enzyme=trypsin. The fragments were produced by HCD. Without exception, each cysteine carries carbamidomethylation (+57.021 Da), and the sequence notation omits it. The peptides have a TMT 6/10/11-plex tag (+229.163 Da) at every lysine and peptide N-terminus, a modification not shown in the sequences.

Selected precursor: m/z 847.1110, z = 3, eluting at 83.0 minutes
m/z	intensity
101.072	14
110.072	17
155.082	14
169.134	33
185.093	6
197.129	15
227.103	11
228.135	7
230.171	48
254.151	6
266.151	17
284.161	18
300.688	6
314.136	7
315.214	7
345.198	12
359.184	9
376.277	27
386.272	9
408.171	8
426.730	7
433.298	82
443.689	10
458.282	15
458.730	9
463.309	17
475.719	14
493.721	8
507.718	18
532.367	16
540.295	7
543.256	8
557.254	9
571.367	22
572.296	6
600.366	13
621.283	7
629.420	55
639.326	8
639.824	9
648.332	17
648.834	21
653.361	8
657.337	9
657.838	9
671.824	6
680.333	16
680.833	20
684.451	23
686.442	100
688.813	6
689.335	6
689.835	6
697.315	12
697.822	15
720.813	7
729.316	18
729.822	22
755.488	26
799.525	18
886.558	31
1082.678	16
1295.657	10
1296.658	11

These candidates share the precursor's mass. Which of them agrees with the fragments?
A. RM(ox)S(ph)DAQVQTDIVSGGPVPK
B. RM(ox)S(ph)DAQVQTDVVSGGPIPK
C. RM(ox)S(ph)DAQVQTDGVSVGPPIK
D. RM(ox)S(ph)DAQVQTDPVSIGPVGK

Selected: D, RM(ox)S(ph)DAQVQTDPVSIGPVGK.

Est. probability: 0.99
Peak annotations: 101.072 Imm-Q, 155.082 internal GP, 169.134 internal PV-CO, 197.129 internal PV, 228.135 internal QV, 230.171 intact tag, 254.151 internal GPV, 266.151 internal PVS-H2O, 284.161 internal PVS, 314.136 internal TDP, 315.214 y4++, 359.184 b4-H3PO4++, 376.277 y1, 386.272 b1, 408.171 b4++, 433.298 y2, 443.689 b5++, 458.730 b6-H3PO4++, 507.718 b6++, 532.367 y3, 557.254 b7++, 572.296 b8-H3PO4++, 621.283 b8++, 629.420 y4, 680.333 b10-H3PO4++, 680.833 b10-H3PO4++ M+1, 686.442 y5, 720.813 b10-NH3++, 729.316 b10++, 729.822 b10++ M+1, 799.525 y6, 886.558 y7, 1082.678 y9